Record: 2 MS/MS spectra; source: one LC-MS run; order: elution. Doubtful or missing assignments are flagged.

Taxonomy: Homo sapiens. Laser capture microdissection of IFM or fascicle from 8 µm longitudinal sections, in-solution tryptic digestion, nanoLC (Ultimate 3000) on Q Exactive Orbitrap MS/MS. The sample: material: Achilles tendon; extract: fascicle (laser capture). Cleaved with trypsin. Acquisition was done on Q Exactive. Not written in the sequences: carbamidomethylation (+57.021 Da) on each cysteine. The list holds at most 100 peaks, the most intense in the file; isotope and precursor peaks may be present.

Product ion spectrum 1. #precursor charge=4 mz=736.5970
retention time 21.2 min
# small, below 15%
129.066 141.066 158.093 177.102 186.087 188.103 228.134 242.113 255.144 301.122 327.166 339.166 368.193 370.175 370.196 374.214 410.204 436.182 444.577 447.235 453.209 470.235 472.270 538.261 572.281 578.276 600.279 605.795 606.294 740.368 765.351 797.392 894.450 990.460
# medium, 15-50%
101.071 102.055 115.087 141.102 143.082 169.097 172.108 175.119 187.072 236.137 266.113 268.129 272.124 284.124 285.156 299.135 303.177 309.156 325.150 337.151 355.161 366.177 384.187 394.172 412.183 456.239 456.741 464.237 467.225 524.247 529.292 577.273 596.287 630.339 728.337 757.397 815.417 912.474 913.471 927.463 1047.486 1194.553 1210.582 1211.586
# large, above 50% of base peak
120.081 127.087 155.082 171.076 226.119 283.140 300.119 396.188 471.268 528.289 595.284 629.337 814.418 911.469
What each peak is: 101.071 (immonium Q) | 102.055 (immonium E) | 115.087 (AA-CO internal) | 120.081 (immonium F) | 127.087 (a2) | 129.066 (GA internal) | 141.102 (PA-CO internal) | 143.082 (AA internal) | 155.082 (b2) | 158.093 (y1-NH3) | 169.097 (PA internal) | 171.076 (P[Oxidation]G internal) | 175.119 (y1) | 186.087 (QG internal) | 187.072 (GE internal) | 226.119 (PQ internal) | 236.137 (y5²⁺) | 242.113 (P[Oxidation]GA internal) | 266.113 (GEP-H2O internal) | 268.129 (b3) | 283.140 (GPQ internal) | 284.124 (GEP internal) | 299.135 (GAP[Oxidation]G internal) | 300.119 (GEP[Oxidation] internal) | 301.122 (GEP[Oxidation] internal iso1) | 303.177 (y3) | 325.150 (b4) | 327.166 (TGPA internal) | 339.166 (PP[Oxidation]GA internal) | 355.161 (PAGE internal) | 368.193 (a5) | 370.175 (P[Oxidation]GAAG internal) | 370.196 (y8-H2O²⁺) | 374.214 (y4) | 384.187 (PGQT internal) | 396.188 (b5) | 410.204 (PP[Oxidation]GAA internal) | 412.183 (EPGQ internal) | 447.235 (y10-H2O²⁺) | 453.209 (P[Oxidation]GPQG internal) | 456.239 (y10²⁺) | 456.741 (y10²⁺ iso1) | 467.225 (b6) | 471.268 (y5) | 472.270 (y5 iso1) | 524.247 (b7) | 528.289 (y6) | 529.292 (y6 iso1) | 538.261 (PGQTGP internal) | 577.273 (b8-H2O) | 578.276 (b8-H2O iso1) | 595.284 (b8) | 596.287 (b8 iso1) | 600.279 (P[Oxidation]GPQGF internal) | 605.795 (y13²⁺) | 606.294 (y13²⁺ iso1) | 629.337 (y7) | 630.339 (y7 iso1) | 740.368 (y8-NH3) | 757.397 (y8) | 765.351 (b10) | 797.392 (y9-NH3) | 814.418 (y9) | 815.417 (y9 iso1) | 894.450 (y10-NH3) | 911.469 (y10) | 912.474 (y10 iso1) | 913.471 (y10 iso2) | 990.460 (b12) | 1047.486 (b13) | 1194.553 (b14) | 1210.582 (y13) | 1211.586 (y13 iso1)
Assignment: GPP[Oxidation]GAAGAP[Oxidation]GPQGFQGPAGEP[Oxidation]GEPGQTGPAGAR [likely, 65%]

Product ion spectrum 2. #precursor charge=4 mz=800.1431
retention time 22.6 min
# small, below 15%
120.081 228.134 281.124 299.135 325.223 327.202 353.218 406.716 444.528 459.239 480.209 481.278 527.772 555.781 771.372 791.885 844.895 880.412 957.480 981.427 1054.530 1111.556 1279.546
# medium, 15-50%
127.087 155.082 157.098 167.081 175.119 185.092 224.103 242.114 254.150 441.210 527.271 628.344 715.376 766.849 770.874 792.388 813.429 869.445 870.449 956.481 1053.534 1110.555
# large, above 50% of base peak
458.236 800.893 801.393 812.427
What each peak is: 127.087 (a2) | 155.082 (b2) | 157.098 (GV internal) | 167.081 (PS-H2O internal) | 175.119 (y1) | 185.092 (PS internal) | 224.103 (b3-H2O) | 228.134 (VGA internal) | 242.114 (b3) | 281.124 (b4-H2O) | 299.135 (b4) | 327.202 (VVGA internal) | 406.716 (y8²⁺) | 441.210 (y4-NH3) | 458.236 (y4) | 459.239 (y4 iso1) | 480.209 (PP[Oxidation]GPD internal) | 527.271 (y11²⁺) | 527.772 (y11²⁺ iso1) | 555.781 (y12²⁺) | 628.344 (y6) | 715.376 (y7) | 766.849 (b17²⁺) | 812.427 (y8) | 813.429 (y8 iso1) | 844.895 (b19²⁺) | 869.445 (y9) | 870.449 (y9 iso1) | 880.412 (b20²⁺) | 956.481 (y10) | 957.480 (y10 iso1) | 1053.534 (y11) | 1054.530 (y11 iso1) | 1110.555 (y12) | 1111.556 (y12 iso1)
Assignment: GPSGPP[Oxidation]GPDGNKGEP[Oxidation]GVVGAVGTAGPSGPSGLPGER [long shot, 20%]; alternatively GPSGP[Oxidation]P[Oxidation]GPDGNKGEPGVVGAVGTAGPSGPSGLPGER [long shot, 10%]; alternatively GPSGPP[Oxidation]GP[Oxidation]DGNKGEPGVVGAVGTAGPSGPSGLPGER [long shot, 10%]
Same sequence; the site is what is uncertain.